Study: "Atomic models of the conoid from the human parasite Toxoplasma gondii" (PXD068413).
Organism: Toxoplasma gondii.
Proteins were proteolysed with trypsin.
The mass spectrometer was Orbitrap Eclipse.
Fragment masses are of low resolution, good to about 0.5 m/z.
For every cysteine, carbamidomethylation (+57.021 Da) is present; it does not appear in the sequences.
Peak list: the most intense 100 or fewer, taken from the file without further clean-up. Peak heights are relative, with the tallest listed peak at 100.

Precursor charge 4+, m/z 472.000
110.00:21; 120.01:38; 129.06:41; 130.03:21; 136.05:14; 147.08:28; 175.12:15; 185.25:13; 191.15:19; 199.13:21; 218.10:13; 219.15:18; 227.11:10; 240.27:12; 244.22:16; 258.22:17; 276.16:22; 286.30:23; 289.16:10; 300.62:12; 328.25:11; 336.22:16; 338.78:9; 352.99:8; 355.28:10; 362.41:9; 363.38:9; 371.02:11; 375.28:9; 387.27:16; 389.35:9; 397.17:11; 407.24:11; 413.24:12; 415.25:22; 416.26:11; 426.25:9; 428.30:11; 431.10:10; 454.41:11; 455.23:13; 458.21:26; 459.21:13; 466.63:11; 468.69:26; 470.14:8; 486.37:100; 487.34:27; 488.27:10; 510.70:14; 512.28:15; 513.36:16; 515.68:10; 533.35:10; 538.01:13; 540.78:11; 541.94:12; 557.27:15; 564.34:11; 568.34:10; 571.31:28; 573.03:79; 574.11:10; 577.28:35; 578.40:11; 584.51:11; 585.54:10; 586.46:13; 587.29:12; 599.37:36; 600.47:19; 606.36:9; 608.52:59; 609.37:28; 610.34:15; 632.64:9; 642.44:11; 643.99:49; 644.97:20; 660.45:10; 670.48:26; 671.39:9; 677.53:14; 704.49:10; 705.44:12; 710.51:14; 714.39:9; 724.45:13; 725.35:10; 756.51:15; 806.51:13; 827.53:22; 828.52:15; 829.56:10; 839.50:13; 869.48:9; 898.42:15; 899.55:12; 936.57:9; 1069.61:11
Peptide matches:
1) EREAIAAGDRLNAEIEK	99%
Mods: none | Cleavages seen: 10 of 16 | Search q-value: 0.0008 | From protein: Uncharacterized protein (TGME49_239300, S8GG84) | Residues: 1025-1041 | Species: Toxoplasma gondii | Residues the ladder does not order: E1-R2, G8-R10, L11-E14
Annotated peaks: 129.06 (y1-H2O), 147.08 (y1), 258.22 (a2 or y2-H2O), 276.16 (y2), 286.30 (b2), 387.27 (a3), 389.35 (y3), 415.25 (b3), 486.37 (b4), 487.34 (b4 13C), 573.03 (y10(2+)), 599.37 (b5), 600.47 (b5 13C), 608.52 (y11(2+)), 643.99 (y12(2+)), 670.48 (b6), 671.39 (b6 13C), 1069.61 (b10)